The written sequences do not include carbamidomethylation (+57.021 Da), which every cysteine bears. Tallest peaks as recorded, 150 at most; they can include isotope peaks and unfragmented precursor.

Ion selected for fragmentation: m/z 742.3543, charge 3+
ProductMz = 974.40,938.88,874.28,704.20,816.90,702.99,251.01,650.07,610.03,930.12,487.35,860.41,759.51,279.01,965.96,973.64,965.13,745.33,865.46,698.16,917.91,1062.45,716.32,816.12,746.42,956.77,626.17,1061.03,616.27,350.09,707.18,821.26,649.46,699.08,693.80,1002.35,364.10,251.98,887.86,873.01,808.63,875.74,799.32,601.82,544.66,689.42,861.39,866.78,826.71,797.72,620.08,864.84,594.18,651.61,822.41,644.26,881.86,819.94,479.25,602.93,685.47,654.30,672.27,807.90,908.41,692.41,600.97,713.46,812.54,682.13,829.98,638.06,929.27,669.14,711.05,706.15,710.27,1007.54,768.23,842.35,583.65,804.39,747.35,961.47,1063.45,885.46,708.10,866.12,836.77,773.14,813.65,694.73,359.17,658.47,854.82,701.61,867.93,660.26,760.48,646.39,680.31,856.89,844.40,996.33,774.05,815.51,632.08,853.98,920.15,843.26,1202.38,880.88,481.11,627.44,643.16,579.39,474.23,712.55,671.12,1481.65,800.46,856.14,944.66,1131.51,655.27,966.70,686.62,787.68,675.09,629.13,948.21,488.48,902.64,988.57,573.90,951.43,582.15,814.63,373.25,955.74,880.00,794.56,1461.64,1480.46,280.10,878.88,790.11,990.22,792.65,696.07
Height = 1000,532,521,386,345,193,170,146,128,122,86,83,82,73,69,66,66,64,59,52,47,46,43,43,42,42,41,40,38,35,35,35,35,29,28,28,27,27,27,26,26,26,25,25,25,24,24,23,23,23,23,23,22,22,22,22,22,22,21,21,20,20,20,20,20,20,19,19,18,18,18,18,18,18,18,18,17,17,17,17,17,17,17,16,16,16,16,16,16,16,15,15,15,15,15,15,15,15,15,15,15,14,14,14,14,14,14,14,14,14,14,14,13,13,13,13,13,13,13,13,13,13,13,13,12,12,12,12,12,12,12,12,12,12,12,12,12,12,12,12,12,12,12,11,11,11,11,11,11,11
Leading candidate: DYAEDNLWRTTDEEKRAL (99%)
Modifications: none; Formula: C95H145N27O35; Theoretical neutral mass: 2224.0396 Da; Error: +0.6 ppm; Matched intensity: 63%; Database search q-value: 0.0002; From protein: Methionine aminopeptidase 2 (fma2, O60085); Precursor neutral mass: 2224.041 Da; Order not shown by the fragments: K15-L18
Matched peaks:
487.35	y4
616.27	y5
745.33	y6
860.41	y7
1062.45	y9
610.03	y10^2+
702.99	y11^2+
759.51	y12^2+
816.90	y13^2+
874.28	y14^2+
938.88	y15^2+
974.40	y16^2+
650.07	y16^3+
704.20	y17^3+
279.01	b2
350.09	b3
479.25	b4
594.18	b5
821.26	b7
693.80	y11-H2O^2+
930.12	y15-NH3^2+
251.01	a2
488.48	y4 M+1
822.41	b7 M+1
861.39	y7 M+1
1063.45	y9 M+1

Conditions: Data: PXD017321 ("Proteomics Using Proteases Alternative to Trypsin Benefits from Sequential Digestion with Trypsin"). The sample was sourced from Schizosaccharomyces pombe OY26. Sample details: strain: oy26; material: whole cell lysate; extract: in-gel digest with AspN. The protease here was Asp-N. Fragmentation was carried out by CID, with LTQ Orbitrap Elite as the instrument. Expect fragment mass errors of up to 0.5 m/z.